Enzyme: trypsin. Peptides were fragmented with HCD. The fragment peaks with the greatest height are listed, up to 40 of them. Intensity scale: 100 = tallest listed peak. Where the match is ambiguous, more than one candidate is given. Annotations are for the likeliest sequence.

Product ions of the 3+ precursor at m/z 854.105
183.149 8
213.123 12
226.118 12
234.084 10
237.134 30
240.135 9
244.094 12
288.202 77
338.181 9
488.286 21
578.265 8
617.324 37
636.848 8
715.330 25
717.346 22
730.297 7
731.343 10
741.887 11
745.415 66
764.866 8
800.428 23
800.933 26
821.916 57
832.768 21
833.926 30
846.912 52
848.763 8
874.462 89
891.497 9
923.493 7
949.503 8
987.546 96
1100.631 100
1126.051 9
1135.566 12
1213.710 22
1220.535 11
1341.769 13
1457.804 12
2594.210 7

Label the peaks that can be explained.
288.202  y2 +LR
488.286  y4 +AE
617.324  y5 +E
745.415  y6 +K
874.462  y7 +E
987.546  y8 +L
1100.631  y9 +L
1213.710  y10 +I
1341.769  y11 +Q
923.493  y15(2+)
715.330  b6
832.768  parent-CH4SO(3+)
244.094  EN internal

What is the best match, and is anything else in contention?
* KVENEDM[Oxidation]NKDQILLEKEAELR (99%)

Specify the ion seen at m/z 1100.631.
Peak at m/z 1100.631, assigned y9: the last 9 residues (LLEKEAELR), charge 1+.

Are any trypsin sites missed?
Missed sites: 3, after K1, K9 and K16.

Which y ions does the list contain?
y2, y4, y5, y6, y7, y8, y9, y10, y11 and y15.

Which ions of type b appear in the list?
b6.